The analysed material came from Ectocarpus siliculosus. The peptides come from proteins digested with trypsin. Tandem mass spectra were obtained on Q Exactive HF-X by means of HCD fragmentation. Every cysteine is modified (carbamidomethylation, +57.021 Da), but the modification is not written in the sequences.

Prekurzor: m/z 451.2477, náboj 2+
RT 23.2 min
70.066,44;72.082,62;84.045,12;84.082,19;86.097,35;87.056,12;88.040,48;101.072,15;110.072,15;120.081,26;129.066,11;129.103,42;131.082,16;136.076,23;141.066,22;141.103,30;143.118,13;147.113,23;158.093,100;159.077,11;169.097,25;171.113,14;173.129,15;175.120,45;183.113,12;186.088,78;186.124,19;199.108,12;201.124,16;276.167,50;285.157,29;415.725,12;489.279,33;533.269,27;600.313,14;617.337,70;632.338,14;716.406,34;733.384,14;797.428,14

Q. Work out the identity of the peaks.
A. {"y1": 175.120, "y4": 489.279, "y5": 617.337, "y6": 716.406, "b2": 186.088, "b3": 285.157, "y5-NH3": 600.313, "a1": 87.056, "a2": 158.093, "int. AV-CO": 143.118, "int. AV": 171.113, "V immonium": 72.082, "Q-NH3 immonium": 84.045, "L/I immonium": 86.097, "Q immonium": 101.072}

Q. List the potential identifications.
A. NAVQSNLR 0.98

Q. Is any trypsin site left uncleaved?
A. No, none.

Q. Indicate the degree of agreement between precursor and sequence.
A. Taking 451.2461 as the calculated m/z, the error equals +3.5 ppm.

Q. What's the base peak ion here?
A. The peak at m/z 158.093 is the ion a2, which here means the first 2 residues (NA), charge 1+, minus CO.